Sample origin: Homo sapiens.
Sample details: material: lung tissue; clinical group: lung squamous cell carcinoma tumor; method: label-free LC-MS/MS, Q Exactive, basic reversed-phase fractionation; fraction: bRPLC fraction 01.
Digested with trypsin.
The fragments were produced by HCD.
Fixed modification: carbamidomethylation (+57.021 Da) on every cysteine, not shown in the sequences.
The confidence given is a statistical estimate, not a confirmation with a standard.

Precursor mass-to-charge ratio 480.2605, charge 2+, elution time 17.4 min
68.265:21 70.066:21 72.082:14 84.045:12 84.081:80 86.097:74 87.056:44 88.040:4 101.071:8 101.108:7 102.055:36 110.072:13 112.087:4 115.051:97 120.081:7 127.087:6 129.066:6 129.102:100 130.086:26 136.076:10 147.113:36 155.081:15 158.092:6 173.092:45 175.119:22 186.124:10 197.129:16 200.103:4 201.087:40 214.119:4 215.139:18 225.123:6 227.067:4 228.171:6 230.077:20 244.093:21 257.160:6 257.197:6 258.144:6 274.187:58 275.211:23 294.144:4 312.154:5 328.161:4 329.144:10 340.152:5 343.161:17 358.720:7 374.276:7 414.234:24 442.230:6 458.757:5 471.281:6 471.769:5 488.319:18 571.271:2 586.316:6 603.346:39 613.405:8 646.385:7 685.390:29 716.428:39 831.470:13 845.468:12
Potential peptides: {"(+43.01)-AEIDNVKK": "99%"}
Monoisotopic mass: 958.5084 Da; Matched intensity: 62%; Species: Homo sapiens; Order not shown by the fragments: none
Peak labels: y1 (147.113) | y2 (275.211) | y3 (374.276) | y4 (488.319) | y5 (603.346) | y6 (716.428) | y6^2+ (358.720) | y7 (845.468) | b1 (115.051) | b2 (244.093) | y1-18 (129.102) | y1-17 (130.086) | y2-18 (257.197) | y5-17 (586.316) | y7-18^2+ (414.234) | a1 (87.056) | int DNV (329.144) | int IDN (343.161) | int IDNV (442.230) | imm(V) (72.082) | imm(E-18) (84.045) | imm(K-17) (84.081) | imm(L/I) (86.097) | imm(D) (88.040) | imm(K) (101.108) | imm(E) (102.055)